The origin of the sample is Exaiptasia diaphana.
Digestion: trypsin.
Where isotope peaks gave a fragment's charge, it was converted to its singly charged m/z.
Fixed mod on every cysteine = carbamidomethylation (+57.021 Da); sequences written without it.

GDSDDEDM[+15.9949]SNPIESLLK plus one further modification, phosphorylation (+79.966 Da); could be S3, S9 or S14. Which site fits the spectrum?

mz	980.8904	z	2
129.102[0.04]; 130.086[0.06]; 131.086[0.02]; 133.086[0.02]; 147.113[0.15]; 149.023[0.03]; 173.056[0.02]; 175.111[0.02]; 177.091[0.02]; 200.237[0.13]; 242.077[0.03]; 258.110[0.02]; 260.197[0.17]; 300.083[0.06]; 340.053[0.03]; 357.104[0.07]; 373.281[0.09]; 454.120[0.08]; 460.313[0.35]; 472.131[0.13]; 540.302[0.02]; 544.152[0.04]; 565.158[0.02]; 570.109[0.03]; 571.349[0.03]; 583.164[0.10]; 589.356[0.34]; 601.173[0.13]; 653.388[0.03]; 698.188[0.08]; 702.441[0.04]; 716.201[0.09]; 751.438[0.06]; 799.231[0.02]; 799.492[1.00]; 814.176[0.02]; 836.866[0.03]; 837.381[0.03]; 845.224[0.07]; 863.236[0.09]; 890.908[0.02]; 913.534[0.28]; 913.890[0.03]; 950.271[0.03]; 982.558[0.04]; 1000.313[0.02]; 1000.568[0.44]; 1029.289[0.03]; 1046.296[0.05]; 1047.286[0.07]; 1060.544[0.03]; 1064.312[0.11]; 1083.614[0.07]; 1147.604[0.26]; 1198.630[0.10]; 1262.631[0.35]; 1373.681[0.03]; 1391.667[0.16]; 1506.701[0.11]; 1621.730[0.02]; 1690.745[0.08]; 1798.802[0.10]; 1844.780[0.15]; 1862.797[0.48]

The modification is on S3: GDS[+79.9663]DDEDM[+15.9949]SNPIESLLK. Ion evidence (y9 at 1000.568, y10 at 1147.604 and y11 at 1262.631) fits S3, not S9. Putting the modification on S3 matches y4 at 460.313, y7 at 799.492 and y9 at 1000.568; putting it on S14 does not.

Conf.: 0.99
Assigned peaks: 129.102: y1-18, 130.086: y1-17, 147.113: y1, 173.056: b2, 242.077: b3-98, 260.197: y2, 340.053: b3, 357.104: b4-98, 373.281: y3, 460.313: y4, 472.131: b5-98, 540.302: int PIESL, 570.109: b5, 571.349: y5-18, 589.356: y5, 601.173: b6-98, 653.388: int PIESLL, 702.441: y6, 716.201: b7-98, 799.492: y7, 814.176: b7, 863.236: b8-98, 913.534: y8, 950.271: b9-98, 982.558: y9-18, 1000.568: y9, 1064.312: b10-98, 1083.614: y10-64, 1147.604: y10, 1198.630: y11-64, 1262.631: y11, 1391.667: y12, 1506.701: y13, 1621.730: y14, 1690.745: y15-98